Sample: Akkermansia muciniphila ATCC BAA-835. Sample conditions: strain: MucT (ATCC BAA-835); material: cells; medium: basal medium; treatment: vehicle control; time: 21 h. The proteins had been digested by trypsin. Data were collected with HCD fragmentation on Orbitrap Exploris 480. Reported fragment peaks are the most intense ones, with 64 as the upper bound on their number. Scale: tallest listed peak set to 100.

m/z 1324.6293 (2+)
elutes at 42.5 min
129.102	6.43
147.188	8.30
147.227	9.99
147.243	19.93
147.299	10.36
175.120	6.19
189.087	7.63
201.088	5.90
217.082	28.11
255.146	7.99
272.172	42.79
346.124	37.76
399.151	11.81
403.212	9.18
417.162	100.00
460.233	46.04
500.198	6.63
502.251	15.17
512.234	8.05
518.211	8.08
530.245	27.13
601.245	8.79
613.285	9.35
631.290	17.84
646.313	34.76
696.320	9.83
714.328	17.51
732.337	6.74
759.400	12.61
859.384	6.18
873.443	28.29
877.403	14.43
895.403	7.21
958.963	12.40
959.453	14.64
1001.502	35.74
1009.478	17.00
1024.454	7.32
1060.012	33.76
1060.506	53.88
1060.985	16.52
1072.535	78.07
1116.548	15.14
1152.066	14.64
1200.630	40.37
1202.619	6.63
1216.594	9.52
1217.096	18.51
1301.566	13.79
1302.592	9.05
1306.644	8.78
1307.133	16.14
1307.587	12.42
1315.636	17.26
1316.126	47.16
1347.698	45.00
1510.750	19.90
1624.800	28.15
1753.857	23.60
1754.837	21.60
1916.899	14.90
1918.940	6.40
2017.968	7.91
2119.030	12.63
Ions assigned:
ion	m/z
y1	175.120
y2	272.172
y3	403.212
y4	460.233
y5	646.313
y6	759.400
y7	873.443
y8	1001.502
y9	1072.535
y10	1200.630
y11	1347.698
y12	1510.750
y13	1624.800
y14	1753.857
y15	1916.899
y15++	958.963
y16	2017.968
y16++	1009.478
y17	2119.030
y17++	1060.012
y18++	1116.548
y19++	1152.066
y20++	1216.594
b2	217.082
b3	346.124
b4	417.162
b5	530.245
b6	631.290
b7	732.337
b8	895.403
b9	1024.454
b11	1301.566
y2-NH3	255.146
b4-H2O	399.151
b5-H2O	512.234
b6-H2O	613.285
b7-H2O	714.328
b8-H2O	877.403
a2	189.087
a5	502.251
precursor-H2O++	1315.636
precursor-NH3++	1316.126
int. EA	201.088
y17++ iso1	1060.506
y20++ iso1	1217.096
Possible identities:
1. SEEAITTYENYFKAQNLWGMPR: 99%
PTMs: none; Molecular formula: C119H174N30O37S; Calculated mass: 2647.2377 Da; Explained intensity: 84%; Cleavages seen: 20 of 21; Protein match: Aconitate hydratase (Amuc_0904, B2UQK1); Taxon: Akkermansia muciniphila; Neutral mass: 2647.244 Da